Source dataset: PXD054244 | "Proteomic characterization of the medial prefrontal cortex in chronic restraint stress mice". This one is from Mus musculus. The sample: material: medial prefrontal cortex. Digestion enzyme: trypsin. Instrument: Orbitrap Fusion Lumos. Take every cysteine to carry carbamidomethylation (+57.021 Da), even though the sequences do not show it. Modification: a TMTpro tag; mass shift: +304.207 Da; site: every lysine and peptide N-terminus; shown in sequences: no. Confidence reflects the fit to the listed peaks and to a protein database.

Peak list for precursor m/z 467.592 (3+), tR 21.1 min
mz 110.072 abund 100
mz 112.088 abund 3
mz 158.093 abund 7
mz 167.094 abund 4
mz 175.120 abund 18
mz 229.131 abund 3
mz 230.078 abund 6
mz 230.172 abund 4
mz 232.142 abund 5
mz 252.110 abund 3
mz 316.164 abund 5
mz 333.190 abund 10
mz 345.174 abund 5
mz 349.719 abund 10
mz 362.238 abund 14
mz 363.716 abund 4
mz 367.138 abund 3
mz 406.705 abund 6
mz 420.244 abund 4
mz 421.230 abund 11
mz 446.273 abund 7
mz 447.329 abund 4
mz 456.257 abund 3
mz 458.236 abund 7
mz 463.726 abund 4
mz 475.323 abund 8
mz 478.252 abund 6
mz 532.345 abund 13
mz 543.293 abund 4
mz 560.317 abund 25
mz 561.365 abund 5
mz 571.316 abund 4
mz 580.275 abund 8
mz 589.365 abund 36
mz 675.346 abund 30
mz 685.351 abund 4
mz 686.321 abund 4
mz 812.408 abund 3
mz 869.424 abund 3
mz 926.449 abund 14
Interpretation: GIGGHDNISAR [0.99]
Molecular formula: C52[13C]7H98N18[15N]2O19
Matched intensity: 84%
Bonds covered: 9 of 10
Species: Mus musculus
Residues whose order the peaks leave open: S9-A10
Assigned peaks: 175.120 (y(1)), 333.190 (y(3)), 446.273 (y(4)), 560.317 (y(5)), 675.346 (y(6)), 812.408 (y(7)), 406.705 (y(7) 2+), 869.424 (y(8)), 926.449 (y(9)), 463.726 (y(9) 2+), 362.238 (b(1)), 475.323 (b(2)), 532.345 (b(3)), 589.365 (b(4)), 363.716 (b(5) 2+), 421.230 (b(6) 2+), 478.252 (b(7) 2+), 158.093 (y(1)-NH3), 229.131 (y(2)-NH3), 316.164 (y(3)-NH3), 543.293 (y(5)-NH3), 447.329 (a(2)), 230.078 (int DN), 252.110 (int GGH), 367.138 (int HDN), 110.072 (H immonium), 112.088 (R-NH3 immonium)